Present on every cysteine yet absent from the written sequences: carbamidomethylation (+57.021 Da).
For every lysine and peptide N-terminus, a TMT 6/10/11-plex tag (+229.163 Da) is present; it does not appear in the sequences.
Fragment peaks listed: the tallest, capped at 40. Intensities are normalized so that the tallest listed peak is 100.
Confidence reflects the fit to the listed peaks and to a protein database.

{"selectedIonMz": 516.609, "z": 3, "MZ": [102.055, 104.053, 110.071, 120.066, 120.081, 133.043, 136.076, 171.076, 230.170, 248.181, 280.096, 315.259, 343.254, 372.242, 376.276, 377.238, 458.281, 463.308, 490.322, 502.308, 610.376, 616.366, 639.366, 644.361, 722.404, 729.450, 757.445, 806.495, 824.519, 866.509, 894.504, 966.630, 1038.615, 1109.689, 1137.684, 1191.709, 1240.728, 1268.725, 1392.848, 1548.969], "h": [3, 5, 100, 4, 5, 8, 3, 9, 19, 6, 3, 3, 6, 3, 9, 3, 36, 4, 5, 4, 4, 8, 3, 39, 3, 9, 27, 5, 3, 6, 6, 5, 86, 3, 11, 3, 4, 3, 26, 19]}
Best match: LVRPEVDVMCT
Certainty: almost certain
Other contenders: none
Monoisotopic mass: 1546.8050 Da | Share of listed intensity explained: 31% | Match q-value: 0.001 | Source protein: Albumin (ALB, P02768) | Residues: 139-149 | Organism: Homo sapiens | Stretches of unproven order: V2-E5, V6-D7
Labelled peaks: 102.055: y1-H2O | 104.053: immonium M | 120.066: y1 | 133.043: immonium C(cam) | 230.170: intact tag | 280.096: y2 | 315.259: a1 | 343.254: b1 | 824.519: b5 | 1038.615: b7 | 1109.689: a8 | 1137.684: b8 | 1240.728: a9 | 1268.725: b9

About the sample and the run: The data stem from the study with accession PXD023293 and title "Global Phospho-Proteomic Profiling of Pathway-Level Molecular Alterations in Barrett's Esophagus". The sample comes from Homo sapiens. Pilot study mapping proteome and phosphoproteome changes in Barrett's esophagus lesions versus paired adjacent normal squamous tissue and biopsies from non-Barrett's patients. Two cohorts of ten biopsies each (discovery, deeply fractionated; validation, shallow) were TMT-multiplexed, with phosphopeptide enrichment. Experimental condition: material: esophageal biopsy; multiplexed: Barrett's esophagus, paired adjacent normal and non-Barrett's control biopsies. Digestion of the proteins employed trypsin. The data come from Q Exactive HF-X. Note that fragments of known charge are reported as if singly charged.